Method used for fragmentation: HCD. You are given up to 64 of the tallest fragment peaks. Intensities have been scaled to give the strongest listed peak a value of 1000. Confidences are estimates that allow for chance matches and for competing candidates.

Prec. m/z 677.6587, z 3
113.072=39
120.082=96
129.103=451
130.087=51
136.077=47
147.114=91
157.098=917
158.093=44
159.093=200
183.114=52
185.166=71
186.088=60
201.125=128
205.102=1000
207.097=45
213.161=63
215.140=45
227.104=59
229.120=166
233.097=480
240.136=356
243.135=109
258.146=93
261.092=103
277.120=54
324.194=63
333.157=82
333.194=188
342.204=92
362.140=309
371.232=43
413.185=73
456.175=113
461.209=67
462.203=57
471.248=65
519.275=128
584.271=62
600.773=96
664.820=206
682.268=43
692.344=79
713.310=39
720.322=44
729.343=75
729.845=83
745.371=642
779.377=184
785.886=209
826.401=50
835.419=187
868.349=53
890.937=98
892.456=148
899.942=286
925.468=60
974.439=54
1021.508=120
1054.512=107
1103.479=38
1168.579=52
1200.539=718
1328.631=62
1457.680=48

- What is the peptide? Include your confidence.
  TMEVIEKPENDPEWWK
Posterior probability: 0.99

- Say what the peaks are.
  a2+ 205.102
y9+ 1200.539
y5+ 745.371
b2+ 233.097
y1-H2O+ 129.103
int(EK-H2O) 240.136
b3+ 362.140
y14++ 899.942
y12++ 785.886
y10++ 664.820
imm W 159.093
y2+ 333.194
y13++ 835.419
int(EV) 229.120
int(EV-CO) 201.125
y3+ 519.275
int(PEND) 456.175
int(IE) 243.135
int(ME) 261.092
y14-H2O++ 890.937
y9++ 600.773
int(EK) 258.146
int(EVI) 342.204
y1+ 147.114
y11++ iso1 729.845
y11++ 729.343
int(PEW) 413.185
int(VI-CO) 185.166
b4+ 461.209
int(EVIE) 471.248
int(EVI-H2O) 324.194
int(VI) 213.161
y10+ 1328.631
int(PE) 227.104
y7+ 974.439
y1-NH3+ 130.087
y11+ 1457.680
int(IE-CO) 215.140
int(IEK) 371.232
int(PENDPE) 682.268
y8+ 1103.479
Further peaks fit a co-eluting peptide: NAFEISGSMIER, 2+, precursor 677.33. Ions: b2+ 186.088, b3+ 333.157, b4+ 462.203, y6+ 692.344, y7+ 779.377, y8+ 892.456, y9+ 1021.508, y10+ 1168.579